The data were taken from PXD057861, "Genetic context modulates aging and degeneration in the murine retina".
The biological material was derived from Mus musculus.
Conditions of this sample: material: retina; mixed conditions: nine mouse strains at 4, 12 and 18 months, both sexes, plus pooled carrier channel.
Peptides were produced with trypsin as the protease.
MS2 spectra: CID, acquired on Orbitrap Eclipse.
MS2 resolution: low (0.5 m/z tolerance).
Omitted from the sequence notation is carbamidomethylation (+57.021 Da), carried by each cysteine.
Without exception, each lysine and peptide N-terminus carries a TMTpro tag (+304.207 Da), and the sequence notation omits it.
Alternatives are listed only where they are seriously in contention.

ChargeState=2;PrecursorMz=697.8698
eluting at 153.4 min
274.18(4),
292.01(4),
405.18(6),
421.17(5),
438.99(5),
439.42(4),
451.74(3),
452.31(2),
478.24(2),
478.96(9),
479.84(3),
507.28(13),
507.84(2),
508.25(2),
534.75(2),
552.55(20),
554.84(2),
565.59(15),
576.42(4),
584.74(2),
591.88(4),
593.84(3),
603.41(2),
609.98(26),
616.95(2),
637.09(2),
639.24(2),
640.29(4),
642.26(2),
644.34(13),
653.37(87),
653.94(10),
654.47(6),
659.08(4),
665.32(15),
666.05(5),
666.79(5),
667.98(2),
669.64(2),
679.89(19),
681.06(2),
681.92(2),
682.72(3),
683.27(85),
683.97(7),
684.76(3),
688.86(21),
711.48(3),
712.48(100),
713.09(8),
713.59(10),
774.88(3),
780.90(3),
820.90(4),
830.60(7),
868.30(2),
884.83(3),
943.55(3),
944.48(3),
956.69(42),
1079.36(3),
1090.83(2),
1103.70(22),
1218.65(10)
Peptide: FLFPFFDSA [0.99]
Elemental formula: C65[13C]7H96N10[15N]2O16
Theoretical neutral mass: 1393.7243 Da
Intensity explained: 48%
Bonds covered: 6 of 8
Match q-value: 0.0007
Protein: Aspartate aminotransferase, cytoplasmic (Got1, P05201)
Taxon: Mus musculus
Neutral mass: 1393.725 Da
Order taken from the database: P4-F5, S8-A9
Assigned peaks: 274.18 y3-18, 292.01 y3, 421.17 y4-18, 452.31 b1, 565.59 b2, 665.32 y6-18, 683.27 y6, 688.86 precursor-18(2+), 712.48 b3, 943.55 y8, 956.69 b5, 1103.70 b6, 1218.65 b7